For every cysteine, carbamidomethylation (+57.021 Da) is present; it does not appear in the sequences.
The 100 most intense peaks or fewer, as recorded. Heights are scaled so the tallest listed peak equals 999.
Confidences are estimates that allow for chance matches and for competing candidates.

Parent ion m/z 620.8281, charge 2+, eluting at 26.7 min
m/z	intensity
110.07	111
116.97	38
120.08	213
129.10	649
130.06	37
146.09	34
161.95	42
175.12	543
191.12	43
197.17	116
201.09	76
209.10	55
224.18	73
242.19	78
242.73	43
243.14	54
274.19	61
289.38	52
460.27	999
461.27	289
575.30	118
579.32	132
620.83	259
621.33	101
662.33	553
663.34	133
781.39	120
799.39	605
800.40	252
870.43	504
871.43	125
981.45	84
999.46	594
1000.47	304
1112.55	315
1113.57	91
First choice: KLEAHSDWVR 99%
Mods: none | Monoisotopic mass: 1239.6360 Da | Precursor error: +4.5 ppm | Matched intensity: 81% | Bonds covered: 9 of 9 | Order not shown by the fragments: none
Identified fragments:
mz,ion
110.07,immonium H
175.12,y1
201.09,internal EA
209.10,internal AH
224.18,b2-H2O
242.19,b2
243.14,internal LE
274.19,y2
460.27,y3
461.27,y3 isotope
575.30,y4
579.32,b5
620.83,precursor^2+
621.33,precursor^2+ isotope
662.33,y5
781.39,b7
799.39,y6
800.40,y6 isotope
870.43,y7
871.43,y7 isotope
981.45,y8-H2O
999.46,y8
1000.47,y8 isotope
1112.55,y9

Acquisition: Organism(s): Homo sapiens. Frag. method: HCD.